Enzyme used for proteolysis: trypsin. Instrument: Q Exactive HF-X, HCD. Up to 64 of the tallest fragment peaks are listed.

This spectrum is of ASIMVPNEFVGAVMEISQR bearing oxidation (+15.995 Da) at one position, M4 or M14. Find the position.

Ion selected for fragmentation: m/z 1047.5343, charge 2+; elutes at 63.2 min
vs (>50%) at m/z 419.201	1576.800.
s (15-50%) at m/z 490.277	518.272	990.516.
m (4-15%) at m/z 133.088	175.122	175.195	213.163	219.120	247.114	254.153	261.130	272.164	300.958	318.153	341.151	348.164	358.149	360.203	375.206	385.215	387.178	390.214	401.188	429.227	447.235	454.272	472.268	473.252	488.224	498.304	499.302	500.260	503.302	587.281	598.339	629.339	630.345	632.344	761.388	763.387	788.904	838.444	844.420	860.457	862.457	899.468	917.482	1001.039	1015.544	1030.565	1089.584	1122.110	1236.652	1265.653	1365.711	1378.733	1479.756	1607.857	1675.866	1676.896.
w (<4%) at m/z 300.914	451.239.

Modification at M4 explains b4 at 419.201, y9 at 990.516 and y14 at 1576.800; modification at M14 does not. Assigned site M4: ASIM(+15.99)VPNEFVGAVMEISQR.

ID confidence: very strong, 99%
Fragment matches: 175.122 (y1) | 219.120 (internal-M(+15.99)V-28) | 247.114 (internal-M(+15.99)V) | 254.153 (b3-18) | 261.130 (internal-IM(+15.99)) | 272.164 (b3) | 341.151 (internal-PNE) | 348.164 (internal-SIM(+15.99)) | 360.203 (internal-IM(+15.99)V) | 375.206 (internal-FVGA) | 390.214 (y3) | 401.188 (b4-18) | 419.201 (b4) | 447.235 (internal-SIM(+15.99)V) | 454.272 (b5-64) | 473.252 (internal-VMEI) | 490.277 (a5) | 500.260 (b5-18) | 503.302 (y4) | 518.272 (b5) | 632.344 (y5) | 763.387 (y6) | 788.904 (y14^2+) | 838.444 (y15^2+) | 862.457 (y7) | 990.516 (y9) | 1089.584 (y10) | 1236.652 (y11) | 1365.711 (y12) | 1479.756 (y13) | 1576.800 (y14) | 1675.866 (y15)